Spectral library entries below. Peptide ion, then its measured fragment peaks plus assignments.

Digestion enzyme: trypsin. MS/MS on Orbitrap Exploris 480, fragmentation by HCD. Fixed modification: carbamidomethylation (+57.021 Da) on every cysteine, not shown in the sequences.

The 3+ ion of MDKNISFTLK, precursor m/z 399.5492
110.071 19
115.086 5
120.080 71 imm(F)
129.101 100 y1-H2O
130.086 32 y1-NH3
132.101 11
136.075 28
143.117 13
147.112 55 y1
157.133 12
159.091 5
169.132 6
171.111 6
173.128 7
175.118 17
183.148 6
185.164 41
187.143 14
197.128 9
199.072 5
199.107 5
199.180 9
200.138 7
201.122 10
203.117 19
204.136 5
207.112 15
208.107 5
209.090 7
213.159 11
215.138 12
225.124 5
226.118 16
227.100 7
231.112 7
235.106 8
242.184 6 y2-H2O
244.129 12
251.121 10
260.196 27 y2
263.651 10
279.142 6
287.652 7
292.691 9
294.180 10
300.151 7
318.142 9 internal-SFT-H2O
336.154 9 internal-SFT
358.172 6 internal-DKN
361.242 20 y3
401.286 10
443.258 10 internal-KNIS
489.209 14 b4
508.312 20 y4
516.310 5
520.272 8
564.311 6
584.375 14
587.347 39
595.341 27 y5
665.354 5
686.420 10
708.426 9 y6
822.469 15 y7
P(correct): 99%

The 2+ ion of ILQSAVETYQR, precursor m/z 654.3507
110.071 54
120.080 27
129.102 74
130.086 21
136.075 41 imm(Y)
143.117 21 internal-AV-CO
147.112 34
157.133 9
171.076 10
171.112 17 internal-AV
173.128 18
175.119 52 y1
185.092 11
185.164 25
187.071 10
187.143 35
198.087 14 internal-QS-H2O
199.180 75 a2
201.122 23
204.134 8
213.159 11
215.138 37
216.097 16 internal-QS
227.174 22 b2
240.134 9 internal-SAV-H2O
242.149 18 internal-LQ
244.165 15
258.143 14 internal-SAV
269.123 9
270.071 14
278.113 12
341.179 10
355.232 9 b3
399.111 55
466.237 9 y3
498.179 34
511.228 12
532.258 34 y9-H2O++
567.286 30 y4
574.260 10
590.332 15
599.359 45
696.328 52 y5
698.431 36
699.426 9
795.394 55 y6
811.511 28
834.419 11
866.430 50 y7
895.425 9
924.390 12
930.446 19
935.457 10 y8-H2O
936.438 10 y8-NH3
950.474 9
953.463 100 y8
991.468 22
1010.456 20
1021.450 22
1063.513 18 y9-H2O
1064.503 22 y9-NH3
1081.521 61 y9
1092.486 11
1194.593 10
P(correct): 99%

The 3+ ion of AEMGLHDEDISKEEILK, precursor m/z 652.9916
110.070 32 imm(H)
120.080 34
129.101 100 y1-H2O
130.085 32 y1-NH3
136.075 74
143.117 12
147.112 55 y1
155.080 18
157.132 13
159.090 7
166.051 7
169.133 8
171.112 7
173.091 71 a2
173.127 11
175.118 18
185.128 10
185.163 17
187.107 19
187.142 8 y3++
197.127 9
199.179 13
201.086 57 b2
201.121 22
212.101 8
213.159 8
215.138 15
216.133 8
217.080 10
228.133 9
229.116 8
229.153 52
242.146 7
247.107 9
253.092 7
260.195 26 y2
265.117 10
288.201 8
293.110 10
423.747 8 y7++
497.156 7 internal-HDED
561.778 9
586.296 11 y15+++
631.364 13 y5
693.300 7
728.365 28 y12++
735.372 10
759.467 8 y6
795.399 8
798.295 12
806.410 10
813.420 20 y14++
826.435 10
846.490 22 y7
878.939 26 y15++
942.454 8
944.473 9
998.381 25 b9
1016.525 8
1063.552 8
1078.532 14
1111.451 8 b10
1203.643 7 y10
1318.670 11 y11
P(correct): 99%

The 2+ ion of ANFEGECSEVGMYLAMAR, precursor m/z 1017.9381
110.071 9
113.059 8
120.080 51 imm(F)
129.065 7
129.101 25
130.085 9
133.042 13 imm(C(cam))
136.075 45 imm(Y)
141.065 8
147.111 16
158.091 7 a2
169.060 11 b2-NH3
169.133 7
171.112 9
175.118 38 y1
186.086 84 b2
187.070 8 internal-EG
201.122 7
215.136 7
234.123 7 internal-NF-CO
242.149 8
246.155 17 y2
249.122 10 internal-FE-CO
262.117 7 internal-NF
277.117 20 internal-FE
288.132 13
303.175 9
316.120 10
333.153 30 b3
334.136 15 internal-FEG
345.212 23
377.107 7 internal-ECS
377.194 17 y3
417.176 7 internal-EVGM
445.171 11 b4-NH3
448.232 23 y4
449.227 9
456.313 7
561.313 18 y5
648.248 7
724.382 27 y6
833.427 12
834.433 14
855.416 11 y7
912.435 100 y8
915.483 32
1001.458 8
1009.003 14
1009.979 7
1011.508 60 y9
1013.502 13
1140.547 29 y10
1141.532 18
1200.583 10
1201.582 16
1227.576 53 y11
1370.604 8
1387.608 62 y12
1516.650 16 y13
1518.679 9
1560.727 8
1573.674 67 y14
1702.705 18 y15
1704.735 12
P(correct): 99%

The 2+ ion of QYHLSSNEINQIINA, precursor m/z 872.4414
110.070 49 imm(H)
120.080 64
129.101 96
130.085 24
132.076 33
136.075 100 imm(Y)
143.117 19
147.113 37
159.091 23
171.112 19
173.127 17
175.118 37
185.091 17
185.128 22
185.164 24
187.070 34 y2-NH3
197.128 19
199.179 33
201.122 32
204.097 48 y2
215.138 26
226.081 17
228.133 47
230.111 31
242.147 21
243.107 55
262.149 27
283.142 24
288.201 38
300.154 20 y3-NH3
317.178 21 y3
355.195 22
356.191 36 internal-INQ
383.190 46
429.187 25 b3
454.228 40
480.210 33 b8++
542.270 20 b4
589.251 36
593.776 33 b10++
648.797 23 b11-H2O++
649.293 46 b11-NH3++
657.800 41 b11++
745.374 17
787.385 18
942.388 47 b8-NH3
945.502 34
959.414 86 b8
991.477 55
1055.487 26 b9-NH3
1060.513 39
1072.491 63 b9
1124.532 29
1125.538 32
1147.561 26
1169.517 19 b10-NH3
1173.594 55
1186.538 35 b10
1189.537 31
1286.644 23
1296.603 17 b11-H2O
1297.576 26 b11-NH3
1314.605 34 b11
1387.727 22
P(correct): 99%

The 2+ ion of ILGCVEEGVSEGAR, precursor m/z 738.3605
110.071 17
120.080 19
129.102 39
130.086 7
133.042 17 imm(C(cam))
136.075 19
147.112 13
169.096 7
171.112 8 internal-LG
173.092 7
175.118 37 y1
187.144 7
197.128 9
199.180 76 a2
201.123 8 internal-VE-CO
204.134 8
207.112 18
215.138 15
217.081 19 internal-SE
218.059 20 internal-GC
226.118 17
227.174 37 b2
229.117 8 internal-VE
232.111 9 internal-CV-CO
235.107 10
240.131 10
260.104 6 internal-CV
276.166 7
284.160 9
284.196 9 b3
303.177 13 y3
317.127 8 internal-GCV
330.164 7
331.140 19 internal-LGC
339.200 9
353.216 8
444.221 7 b4
519.250 25 y5
661.336 7
674.319 8
675.337 46 y7
732.376 15
782.418 6
786.376 8 y8-H2O
804.382 42 y8
816.388 9
818.381 7
847.402 21
915.409 10 y9-H2O
933.424 86 y9
935.418 16
975.461 24
1002.467 7
1012.497 7
1032.490 48 y10
1046.495 25
1066.497 8
1076.486 11
1077.572 11
1147.542 18
1150.569 6
1192.527 13 y11
1249.542 100 y12
1362.622 10 y13
P(correct): 99%